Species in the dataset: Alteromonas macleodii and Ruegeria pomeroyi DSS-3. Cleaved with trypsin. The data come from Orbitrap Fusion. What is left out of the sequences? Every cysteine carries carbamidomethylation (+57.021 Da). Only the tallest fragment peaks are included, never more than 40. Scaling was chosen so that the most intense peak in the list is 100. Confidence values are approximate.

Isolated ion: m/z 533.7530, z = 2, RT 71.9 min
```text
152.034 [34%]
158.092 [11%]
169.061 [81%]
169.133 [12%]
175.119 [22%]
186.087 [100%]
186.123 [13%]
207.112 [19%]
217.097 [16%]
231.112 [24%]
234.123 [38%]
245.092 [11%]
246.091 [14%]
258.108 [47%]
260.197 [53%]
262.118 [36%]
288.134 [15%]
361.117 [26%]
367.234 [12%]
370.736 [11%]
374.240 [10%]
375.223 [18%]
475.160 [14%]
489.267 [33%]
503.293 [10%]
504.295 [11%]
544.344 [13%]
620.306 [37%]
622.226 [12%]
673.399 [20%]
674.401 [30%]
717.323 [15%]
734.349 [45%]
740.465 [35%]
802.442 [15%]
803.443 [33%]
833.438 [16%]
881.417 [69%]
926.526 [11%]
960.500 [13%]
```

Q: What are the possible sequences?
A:
#1 GQFNMNDLK - high, 99%

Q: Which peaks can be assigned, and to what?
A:
m/z 158.092: a2
m/z 169.061: b2-NH3
m/z 186.087: b2
m/z 234.123: int FN-CO
m/z 246.091: int NM
m/z 260.197: y2
m/z 262.118: int FN
m/z 361.117: int MND
m/z 375.223: y3
m/z 475.160: int NMND
m/z 489.267: y4
m/z 620.306: y5
m/z 717.323: y6-NH3
m/z 734.349: y6
m/z 881.417: y7

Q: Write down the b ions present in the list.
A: b2.